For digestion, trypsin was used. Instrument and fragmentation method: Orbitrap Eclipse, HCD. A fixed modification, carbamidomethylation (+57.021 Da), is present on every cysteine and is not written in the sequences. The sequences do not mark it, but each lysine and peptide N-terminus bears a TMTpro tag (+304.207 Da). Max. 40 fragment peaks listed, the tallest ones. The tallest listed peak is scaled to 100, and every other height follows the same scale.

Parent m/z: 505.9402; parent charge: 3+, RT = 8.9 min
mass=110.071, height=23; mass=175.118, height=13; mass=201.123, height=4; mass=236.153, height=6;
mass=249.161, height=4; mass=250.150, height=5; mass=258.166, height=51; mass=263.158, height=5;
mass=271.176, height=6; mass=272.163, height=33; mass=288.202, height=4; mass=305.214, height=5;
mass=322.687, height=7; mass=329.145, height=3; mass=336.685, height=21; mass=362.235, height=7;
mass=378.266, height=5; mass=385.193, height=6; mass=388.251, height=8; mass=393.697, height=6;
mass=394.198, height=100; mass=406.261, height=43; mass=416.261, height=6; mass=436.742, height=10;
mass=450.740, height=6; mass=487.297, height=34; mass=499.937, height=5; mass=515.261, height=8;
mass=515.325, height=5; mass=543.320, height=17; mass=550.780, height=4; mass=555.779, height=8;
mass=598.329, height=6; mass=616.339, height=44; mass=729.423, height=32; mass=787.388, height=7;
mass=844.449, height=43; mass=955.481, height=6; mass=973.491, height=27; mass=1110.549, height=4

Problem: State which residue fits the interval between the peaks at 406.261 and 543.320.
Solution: Taking the difference yields 137.059, in agreement with histidine (H), residue mass 137.059.

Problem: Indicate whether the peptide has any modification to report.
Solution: No modifications to list.

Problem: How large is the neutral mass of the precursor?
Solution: The neutral mass is 1514.799 Da, from (m/z − 1.00728) × 3.

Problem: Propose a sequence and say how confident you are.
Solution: THEDIEAQIR
Confidence: near certain

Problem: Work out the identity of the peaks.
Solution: 110.071 is immonium H; 175.118 is y1; 263.158 is b2-18^2+; 271.176 is y2-17; 272.163 is b2^2+; 288.202 is y2; 305.214 is tag ion; 329.145 is internal-EAQ; 336.685 is b3^2+; 378.266 is a1; 385.193 is b4-18^2+; 394.198 is b4^2+; 406.261 is b1; 416.261 is y3; 450.740 is b5^2+; 487.297 is y4; 499.937 is precursor-18^3+; 515.261 is b6^2+; 515.325 is a2; 543.320 is b2; 550.780 is b7^2+; 555.779 is y9^2+; 598.329 is y5-18; 616.339 is y5; 729.423 is y6; 787.388 is b4; 844.449 is y7; 955.481 is y8-18; 973.491 is y8; 1110.549 is y9